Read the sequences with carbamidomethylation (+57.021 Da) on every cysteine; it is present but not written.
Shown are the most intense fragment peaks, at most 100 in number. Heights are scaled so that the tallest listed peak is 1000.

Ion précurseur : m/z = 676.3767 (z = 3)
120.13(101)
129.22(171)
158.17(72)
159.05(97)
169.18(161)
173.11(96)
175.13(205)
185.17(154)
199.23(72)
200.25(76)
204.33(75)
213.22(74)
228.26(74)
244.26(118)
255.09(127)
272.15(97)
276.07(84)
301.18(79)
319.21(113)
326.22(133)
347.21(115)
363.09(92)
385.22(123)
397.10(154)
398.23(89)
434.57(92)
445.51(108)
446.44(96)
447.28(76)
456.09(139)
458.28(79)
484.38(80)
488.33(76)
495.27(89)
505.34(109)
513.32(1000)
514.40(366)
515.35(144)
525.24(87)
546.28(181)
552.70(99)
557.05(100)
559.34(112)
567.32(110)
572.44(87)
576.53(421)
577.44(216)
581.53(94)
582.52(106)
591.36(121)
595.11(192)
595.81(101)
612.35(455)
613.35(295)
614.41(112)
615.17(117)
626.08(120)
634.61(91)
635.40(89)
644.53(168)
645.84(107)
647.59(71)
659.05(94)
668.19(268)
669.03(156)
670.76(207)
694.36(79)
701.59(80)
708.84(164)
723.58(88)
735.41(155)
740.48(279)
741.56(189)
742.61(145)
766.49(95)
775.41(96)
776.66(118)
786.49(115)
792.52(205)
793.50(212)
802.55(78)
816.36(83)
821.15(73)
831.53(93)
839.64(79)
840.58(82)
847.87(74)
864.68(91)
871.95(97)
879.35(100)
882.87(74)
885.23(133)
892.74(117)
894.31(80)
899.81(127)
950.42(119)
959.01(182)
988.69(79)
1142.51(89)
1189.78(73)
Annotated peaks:
y1 +R: 175.13
y2 +P: 272.15
y3 +I: 385.22
y5 +GA: 513.32
y6 +V: 612.35
y7 +Q: 740.48
y8 +V: 839.64
y13++: 668.19
y17++: 864.68
y17+++: 576.53
b6++: 347.21
b7 +V: 792.52
b9 +PV: 988.69
b10++ +E: 559.34
b11++ +A: 595.11
b12++ +V: 644.53
b13++ +Q: 708.84
b15++ +VG: 786.49
y1-NH3: 158.17
b7-NH3: 775.41
y5-H2O or b9++: 495.27
y5 M+1: 514.40
Leading candidate: WLAGHQVPVEAVQVGAIPR
ID confidence: near certain
Other possibilities: nothing close
Modifications: none
Molecular formula: C93H147N27O24
Monoisotopic mass: 2026.1112 Da
Bonds covered: 13 of 18
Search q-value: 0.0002
Protein match: AMP-binding protein (KEC54_21200, A0AAX3WDW5)
Location: 956-974
Protein's organism: Methylorubrum extorquens

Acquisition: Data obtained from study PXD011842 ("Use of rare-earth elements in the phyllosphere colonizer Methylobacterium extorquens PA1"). Taxon: Methylorubrum extorquens PA1. The proteins were cleaved with trypsin. Which instrument and fragmentation? Orbitrap Fusion and HCD. The fragment scans are low resolution (about ±0.5 m/z).